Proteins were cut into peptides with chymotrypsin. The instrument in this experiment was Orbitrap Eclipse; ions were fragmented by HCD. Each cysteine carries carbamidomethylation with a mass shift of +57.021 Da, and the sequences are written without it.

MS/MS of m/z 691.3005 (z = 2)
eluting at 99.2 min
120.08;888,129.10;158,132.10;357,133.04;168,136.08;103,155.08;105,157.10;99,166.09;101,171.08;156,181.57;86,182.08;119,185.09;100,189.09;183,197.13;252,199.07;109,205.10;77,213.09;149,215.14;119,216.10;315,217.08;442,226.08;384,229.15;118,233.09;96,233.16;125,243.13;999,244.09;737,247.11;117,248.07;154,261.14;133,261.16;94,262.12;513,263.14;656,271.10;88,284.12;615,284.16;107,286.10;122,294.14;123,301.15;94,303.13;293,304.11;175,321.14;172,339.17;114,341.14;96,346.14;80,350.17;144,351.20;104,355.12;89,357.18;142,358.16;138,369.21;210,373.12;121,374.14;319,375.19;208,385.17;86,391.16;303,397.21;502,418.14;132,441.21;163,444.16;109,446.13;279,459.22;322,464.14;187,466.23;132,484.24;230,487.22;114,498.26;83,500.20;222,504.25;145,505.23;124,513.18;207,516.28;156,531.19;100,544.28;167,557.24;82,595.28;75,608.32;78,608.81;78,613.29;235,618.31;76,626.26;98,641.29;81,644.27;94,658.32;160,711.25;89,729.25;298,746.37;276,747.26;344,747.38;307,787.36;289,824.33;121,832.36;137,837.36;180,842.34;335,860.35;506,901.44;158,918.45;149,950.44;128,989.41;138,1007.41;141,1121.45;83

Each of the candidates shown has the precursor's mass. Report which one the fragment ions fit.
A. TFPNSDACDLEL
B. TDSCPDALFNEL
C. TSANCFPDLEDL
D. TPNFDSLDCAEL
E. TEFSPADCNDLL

Final answer: B, TDSCPDALFNEL.

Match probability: 99%
Peak labels: 120.08: F immonium, 132.10: y1, 133.04: C(cam) immonium, 189.09: a2, 199.07: b2-H2O, 217.08: b2, 243.13: y2-H2O, 261.14: y2, 284.12: internal-PDA, 286.10: b3-H2O, 304.11: b3, 357.18: y3-H2O, 358.16: y3-NH3, 373.12: internal-CPD, 391.16: internal-FNE, 397.21: internal-PDAL, 444.16: internal-CPDA, 446.13: b4-H2O, 464.14: b4, 504.25: y4-H2O, 505.23: y4-NH3, 544.28: internal-PDALF, 618.31: y5-NH3, 658.32: internal-PDALFN, 729.25: b7-H2O, 747.26: b7, 832.36: a8, 842.34: b8-H2O, 860.35: b8, 901.44: y8-NH3, 918.45: y8, 989.41: b9-H2O, 1007.41: b9, 1121.45: b10